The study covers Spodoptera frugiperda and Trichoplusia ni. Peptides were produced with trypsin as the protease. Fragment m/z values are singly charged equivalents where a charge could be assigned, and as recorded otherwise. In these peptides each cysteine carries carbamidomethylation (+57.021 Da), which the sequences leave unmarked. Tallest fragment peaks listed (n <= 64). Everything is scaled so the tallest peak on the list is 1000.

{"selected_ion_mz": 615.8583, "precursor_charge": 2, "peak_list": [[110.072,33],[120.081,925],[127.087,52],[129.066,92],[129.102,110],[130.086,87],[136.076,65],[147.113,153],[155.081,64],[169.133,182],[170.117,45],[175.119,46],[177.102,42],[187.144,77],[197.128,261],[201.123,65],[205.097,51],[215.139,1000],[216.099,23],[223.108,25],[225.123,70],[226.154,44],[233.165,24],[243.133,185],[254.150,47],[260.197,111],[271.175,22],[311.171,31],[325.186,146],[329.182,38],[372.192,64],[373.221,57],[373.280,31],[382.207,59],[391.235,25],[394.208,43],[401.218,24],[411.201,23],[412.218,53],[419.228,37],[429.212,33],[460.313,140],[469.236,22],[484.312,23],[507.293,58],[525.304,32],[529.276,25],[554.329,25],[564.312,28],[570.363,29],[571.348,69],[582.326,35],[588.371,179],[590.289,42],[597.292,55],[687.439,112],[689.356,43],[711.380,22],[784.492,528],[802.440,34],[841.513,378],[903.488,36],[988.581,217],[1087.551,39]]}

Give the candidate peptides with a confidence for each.
EIFGPVQSILK
ID confidence: secure

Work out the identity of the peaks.
- 215.139: a2
- 120.081: immonium F
- 784.492: y7
- 841.513: y8
- 197.128: PV internal
- 988.581: y9
- 243.133: b2
- 169.133: PV-CO internal
- 588.371: y5
- 147.113: y1
- 325.186: PVQ internal
- 460.313: y4
- 687.439: y6
- 260.197: y2
- 129.102: y1-H2O
- 130.086: y1-NH3
- 225.123: b2-H2O
- 571.348: y5-NH3
- 201.123: SI internal
- 155.081: GP internal
- 372.192: b3-H2O
- 382.207: GPVQ internal
- 412.218: PVQS internal
- 127.087: GP-CO internal
- 205.097: FG internal
- 254.150: GPV internal
- 177.102: FG-CO internal
- 329.182: QSI internal
- 429.212: b4-H2O
- 525.304: PVQSI internal
- 373.280: y3
- 311.171: QSI-H2O internal
- 570.363: y5-H2O
- 401.218: FGPV internal
- 216.099: QS internal

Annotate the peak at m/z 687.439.
m/z 687.439 is identified as y6, representing the last 6 residues (VQSILK), charge 1+.

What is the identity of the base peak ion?
m/z: 215.139 | Ion: a2 | Description: the first 2 residues (EI), charge 1+, minus CO

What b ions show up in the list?
b2.